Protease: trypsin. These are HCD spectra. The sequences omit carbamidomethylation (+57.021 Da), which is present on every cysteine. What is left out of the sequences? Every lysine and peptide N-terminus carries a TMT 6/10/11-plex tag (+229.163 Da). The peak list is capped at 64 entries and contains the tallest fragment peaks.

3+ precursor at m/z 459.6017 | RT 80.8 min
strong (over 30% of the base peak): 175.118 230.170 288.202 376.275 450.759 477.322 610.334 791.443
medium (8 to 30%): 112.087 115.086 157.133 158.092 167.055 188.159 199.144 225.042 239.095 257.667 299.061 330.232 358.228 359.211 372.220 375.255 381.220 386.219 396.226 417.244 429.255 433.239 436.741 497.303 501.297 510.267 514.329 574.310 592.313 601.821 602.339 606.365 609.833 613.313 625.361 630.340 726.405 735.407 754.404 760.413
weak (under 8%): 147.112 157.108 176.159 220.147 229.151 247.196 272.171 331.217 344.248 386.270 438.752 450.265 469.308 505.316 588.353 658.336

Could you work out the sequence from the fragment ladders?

Converting the precursor at m/z 459.6017 (3+) to neutral mass gives 1375.783 Da.

Take water plus a proton (19.018) as the start and read the y series from the C-terminus:
y1 376.275: +357.257 = K(+229.16)
y2 477.322: +101.047 = T
y3 606.365: +129.043 = E
y4 735.407: +129.042 = E
MH+ exceeds the last y ion by 641.38, corresponding to an unassigned stretch

b series from the N-terminal end, starting value H+ (1.007):
b1 358.228: +357.221 = Q with the terminal +229.16
b2 514.329: +156.101 = R

b 514.329 plus y 735.407 differs from the neutral mass plus two protons by 128.06 = Q

Spectrum assigned to QRQEETK (calc. 1375.783 Da).

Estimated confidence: secure, 99%
Fragment annotation: 230.170 tag ion | 376.275 y1 | 477.322 y2 | 497.303 b2-NH3 | 606.365 y3 | 514.329 b2 | 257.667 b2²⁺ | 112.087 Imm-R-NH3 | 358.228 b1 | 625.361 b3-NH3 | 735.407 y4 | 386.219 b4²⁺ | 754.404 b4-NH3 | 330.232 a1 | 588.353 y3-H2O